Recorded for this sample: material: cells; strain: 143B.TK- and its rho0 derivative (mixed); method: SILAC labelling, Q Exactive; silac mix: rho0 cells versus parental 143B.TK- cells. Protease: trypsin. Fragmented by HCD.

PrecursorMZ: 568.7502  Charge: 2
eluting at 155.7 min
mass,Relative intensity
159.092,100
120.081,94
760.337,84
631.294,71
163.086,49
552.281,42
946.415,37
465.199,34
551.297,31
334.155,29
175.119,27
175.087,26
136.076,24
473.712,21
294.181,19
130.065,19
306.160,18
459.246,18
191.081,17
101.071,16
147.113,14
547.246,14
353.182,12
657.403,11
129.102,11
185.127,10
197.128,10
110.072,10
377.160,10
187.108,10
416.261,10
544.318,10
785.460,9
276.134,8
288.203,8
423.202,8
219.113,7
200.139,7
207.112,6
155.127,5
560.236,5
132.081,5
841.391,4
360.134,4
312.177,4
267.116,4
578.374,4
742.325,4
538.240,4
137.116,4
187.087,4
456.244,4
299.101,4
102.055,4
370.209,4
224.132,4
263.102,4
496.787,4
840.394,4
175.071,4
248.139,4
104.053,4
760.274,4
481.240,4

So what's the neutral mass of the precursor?
Taking the proton mass 1.00728 off the m/z and then multiplying by 2 gives 1135.486 Da.

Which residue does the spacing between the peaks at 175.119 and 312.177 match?
Peak-to-peak difference 137.058; matches histidine (H), residue mass 137.059.

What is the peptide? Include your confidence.
[Carbamyl]-FWEGDFHR (secure, 99%)

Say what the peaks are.
102.055: immonium E
110.072: immonium H
120.081: immonium F
159.092: immonium W
163.086: a1
175.119: y1
191.081: b1
263.102: int DF
312.177: y2
377.160: b2
459.246: y3
465.199: y7-NH3++
473.712: y7++
560.236: prec-NH3++
631.294: y5
742.325: y6-H2O
760.337: y6
946.415: y7